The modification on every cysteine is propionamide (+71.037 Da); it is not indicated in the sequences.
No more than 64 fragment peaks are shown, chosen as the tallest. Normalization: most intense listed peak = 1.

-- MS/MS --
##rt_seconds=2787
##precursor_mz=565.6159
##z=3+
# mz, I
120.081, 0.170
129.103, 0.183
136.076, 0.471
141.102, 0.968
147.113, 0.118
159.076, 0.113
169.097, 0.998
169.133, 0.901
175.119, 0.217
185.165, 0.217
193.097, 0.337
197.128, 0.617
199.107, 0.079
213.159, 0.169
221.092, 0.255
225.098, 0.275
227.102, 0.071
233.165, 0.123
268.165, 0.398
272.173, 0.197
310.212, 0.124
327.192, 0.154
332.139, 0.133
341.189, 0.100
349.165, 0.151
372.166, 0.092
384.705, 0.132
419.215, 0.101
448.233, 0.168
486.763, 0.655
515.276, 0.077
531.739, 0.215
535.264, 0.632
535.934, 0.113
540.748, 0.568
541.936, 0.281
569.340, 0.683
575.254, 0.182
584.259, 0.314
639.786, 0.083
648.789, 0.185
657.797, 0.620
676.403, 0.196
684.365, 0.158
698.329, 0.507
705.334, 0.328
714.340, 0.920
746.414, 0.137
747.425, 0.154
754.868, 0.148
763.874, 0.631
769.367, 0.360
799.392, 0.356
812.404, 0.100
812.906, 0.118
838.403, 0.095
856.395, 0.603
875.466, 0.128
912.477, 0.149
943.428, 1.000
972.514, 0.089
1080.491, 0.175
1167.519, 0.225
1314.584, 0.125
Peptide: APVIFSHSSAYSVCR, very strong, 99%
Modifications: only the fixed ones
Theoretical neutral mass: 1693.8246 Da
Precursor mass error: +0.7 ppm
Matched intensity: 75%
Backbone bonds with an ion: 14 of 14
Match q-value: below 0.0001
Observed mass: 1693.826 Da
Fragment ions: imm(F) = 120.08; imm(Y) = 136.08; a2 = 141.10; int(SA) = 159.08; b2 = 169.10; int(PV-CO) = 169.13; y1 = 175.12; int(VI-CO) = 185.17; int(PV) = 197.13; int(VI) = 213.16; int(SH) = 225.10; b3 = 268.17; int(PVI) = 310.21; y2-NH3 = 332.14; y2 = 349.17; int(FSH) = 372.17; y3 = 448.23; y9-H2O++ = 531.74; y4 = 535.26; y9++ = 540.75; y14+++ = 541.94; y10-H2O++ = 575.25; y10++ = 584.26; y11-H2O++ = 648.79; y11++ = 657.80; y5 = 698.33; y12-H2O++ = 705.33; y12++ = 714.34; y13-H2O++ = 754.87; y13++ = 763.87; y6 = 769.37; y14++ = 812.40; y14++ 13C = 812.91; y7 = 856.40; y8 = 943.43; y9 = 1080.49; y10 = 1167.52; y11 = 1314.58

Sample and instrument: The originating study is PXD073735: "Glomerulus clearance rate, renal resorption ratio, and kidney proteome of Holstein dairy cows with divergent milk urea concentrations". Species: Bos taurus. Sample conditions: strain: German Holstein; material: kidney cortex and medulla; medium: total mixed ration, 15% crude protein. Digest: trypsin. The instrument in this experiment was Q Exactive HF.